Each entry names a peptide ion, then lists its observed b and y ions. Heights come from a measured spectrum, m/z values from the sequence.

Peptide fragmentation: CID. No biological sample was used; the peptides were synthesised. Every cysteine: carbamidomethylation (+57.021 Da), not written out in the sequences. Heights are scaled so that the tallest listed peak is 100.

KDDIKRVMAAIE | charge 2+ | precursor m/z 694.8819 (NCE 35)
* 621.355 : 100 [b11++]
* 564.813 : 16 [b10++]
* 630.834 : 13 [y11++]
* 529.295 : 8 [b9++]
* 1128.619 : 7 [b10]
* 1030.608 : 6 [y9]
* 573.321 : 5 [y10++]
* 986.545 : 5 [b8]
* 1145.635 : 5 [y10]
* 493.776 : 4 [b8++]
* 789.429 : 4 [y7]
* 917.524 : 4 [y8]
* 261.145 : 3 [y2]
* 359.156 : 3 [b3]
* 515.807 : 3 [y9++]
* 1057.582 : 3 [b9]
* 1260.662 : 3 [y11]
* 244.129 : 2 [b2]
* 472.240 : 2 [b4]
* 600.335 : 2 [b5]
* 633.328 : 2 [y6]
* 756.436 : 2 [b6]
* 855.505 : 2 [b7]
* 1241.703 : 2 [b11]
* 459.265 : 1 [y8++]
* 534.259 : 1 [y5]

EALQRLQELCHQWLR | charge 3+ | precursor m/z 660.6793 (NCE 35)
* 739.400 : 100 [y5]
* 602.341 : 88 [y4]
* 890.475 : 79 [y13++]
* 899.430 : 75 [y6]
* 506.761 : 67 [y7++]
* 474.282 : 62 [y3]
* 833.933 : 54 [y12++]
* 903.459 : 46 [b14++]
* 968.516 : 46 [b8]
* 370.204 : 42 [y5++]
* 689.848 : 29 [b11++]
* 839.473 : 29 [b7]
* 450.219 : 25 [y6++]
* 753.878 : 25 [b12++]
* 846.917 : 25 [b13++]
* 769.904 : 21 [y11++]
* 1081.600 : 21 [b9]
* 484.762 : 17 [b8++]
* 925.994 : 17 [y14++]
* 1012.515 : 17 [y7]
* 288.203 : 12 [y2]
* 691.854 : 12 [y10++]
* 1241.631 : 12 [b10]
* 442.230 : 8 [b4]
* 541.304 : 8 [b9++]
* 571.282 : 8 [y8++]
* 598.331 : 8 [b5]
* 635.311 : 8 [y9++]
* 711.415 : 8 [b6]
* 1141.557 : 8 [y8]
* 201.087 : 4 [b2]
* 314.171 : 4 [b3]
* 621.319 : 4 [b10++]

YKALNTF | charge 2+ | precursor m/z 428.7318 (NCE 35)
* 476.287 : 100 [b4]
* 292.166 : 86 [b2]
* 691.377 : 82 [b6]
* 565.298 : 73 [y5]
* 381.177 : 68 [y3]
* 363.203 : 55 [b3]
* 166.086 : 50 [y1]
* 267.134 : 41 [y2]
* 590.330 : 23 [b5]
* 346.192 : 14 [b6++]
* 693.393 : 9 [y6]